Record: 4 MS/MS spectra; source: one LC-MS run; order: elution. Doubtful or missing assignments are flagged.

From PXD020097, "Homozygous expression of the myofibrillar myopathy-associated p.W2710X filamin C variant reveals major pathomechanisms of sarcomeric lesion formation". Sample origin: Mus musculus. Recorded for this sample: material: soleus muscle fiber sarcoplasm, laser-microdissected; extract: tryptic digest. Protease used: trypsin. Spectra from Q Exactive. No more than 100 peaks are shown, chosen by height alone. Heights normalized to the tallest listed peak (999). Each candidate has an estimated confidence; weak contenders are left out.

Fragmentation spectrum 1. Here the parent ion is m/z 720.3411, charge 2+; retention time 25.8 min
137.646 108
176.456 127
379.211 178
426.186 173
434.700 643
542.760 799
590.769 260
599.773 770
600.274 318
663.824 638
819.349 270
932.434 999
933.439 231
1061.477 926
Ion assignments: 819.35 y(6), 932.43 y(7), 1061.48 y(8), 599.77 y(9)++, 379.21 b(3), 590.77 y(9)-H2O++, 600.27 y(9)++ 13C, 933.44 y(7) 13C
Assignment: IQHELEEAEE(cam)R (0.10); else IQHELEEAE(cam)ER (0.10); else IQHELEE(cam)AEER (0.05); else IQHELE(cam)EAEER (0.05)
The doubt is over which residue is modified.

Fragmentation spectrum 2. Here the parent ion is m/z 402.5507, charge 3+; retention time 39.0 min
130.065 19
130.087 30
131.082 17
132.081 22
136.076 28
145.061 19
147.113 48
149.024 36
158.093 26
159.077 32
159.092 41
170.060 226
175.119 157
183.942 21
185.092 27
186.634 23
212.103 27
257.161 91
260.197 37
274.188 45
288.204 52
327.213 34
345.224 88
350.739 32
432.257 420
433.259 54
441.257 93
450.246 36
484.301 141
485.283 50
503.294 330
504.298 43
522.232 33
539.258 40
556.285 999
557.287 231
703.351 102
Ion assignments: 175.12 y(1), 274.19 y(2), 345.22 y(3), 432.26 y(4), 503.29 y(5), 327.21 b(2), 441.26 b(3), 556.29 b(4), 703.35 b(5), 158.09 y(1)-NH3, 257.16 y(2)-NH3, 485.28 y(5)-H2O, 539.26 b(4)-NH3, 131.08 internal AS-CO, 159.08 internal AS, 433.26 y(4) 13C, 504.30 y(5) 13C, 557.29 b(4) 13C
Assignment: (cam)-RLNDFASAVR (0.75)

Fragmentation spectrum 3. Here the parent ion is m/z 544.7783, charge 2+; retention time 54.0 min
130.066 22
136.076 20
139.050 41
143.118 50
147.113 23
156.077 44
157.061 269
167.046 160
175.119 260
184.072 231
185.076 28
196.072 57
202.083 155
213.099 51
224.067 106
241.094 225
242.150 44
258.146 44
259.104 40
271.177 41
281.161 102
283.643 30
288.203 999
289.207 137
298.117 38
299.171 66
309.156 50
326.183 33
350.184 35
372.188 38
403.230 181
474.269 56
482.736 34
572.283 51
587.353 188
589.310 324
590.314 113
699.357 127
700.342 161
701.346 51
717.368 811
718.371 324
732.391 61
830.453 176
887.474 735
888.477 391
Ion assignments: 175.12 y(1), 288.20 y(2), 403.23 y(3), 589.31 y(4), 717.37 y(5), 830.45 y(6), 887.47 y(7), 202.08 b(2), 259.10 b(3), 372.19 b(4), 271.18 y(2)-NH3, 572.28 y(4)-NH3, 699.36 y(5)-H2O, 700.34 y(5)-NH3, 350.18 y(5)-H2O++, 184.07 b(2)-H2O, 241.09 b(3)-H2O, 242.15 internal IQ, 258.15 internal SGI, 299.17 internal GIQ, 185.08 b(2)-H2O 13C, 289.21 y(2) 13C, 590.31 y(4) 13C, 701.35 y(5)-NH3 13C, 718.37 y(5) 13C, 888.48 y(7) 13C
Assignment: (cam)-GSGIQWDLR (0.70)

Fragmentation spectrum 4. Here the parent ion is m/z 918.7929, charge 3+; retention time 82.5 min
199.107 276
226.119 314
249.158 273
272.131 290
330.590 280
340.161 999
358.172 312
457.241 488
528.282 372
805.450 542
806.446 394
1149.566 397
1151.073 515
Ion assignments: 805.45 y(7), 1149.57 y(21)++, 358.17 b(3), 457.24 b(4), 528.28 b(5), 226.12 b(2)-H2O, 340.16 b(3)-H2O, 806.45 y(7) 13C
Assignment: (cam)-VSNVAGSVEC(cam)SADLFVKEPATFIEK (0.40)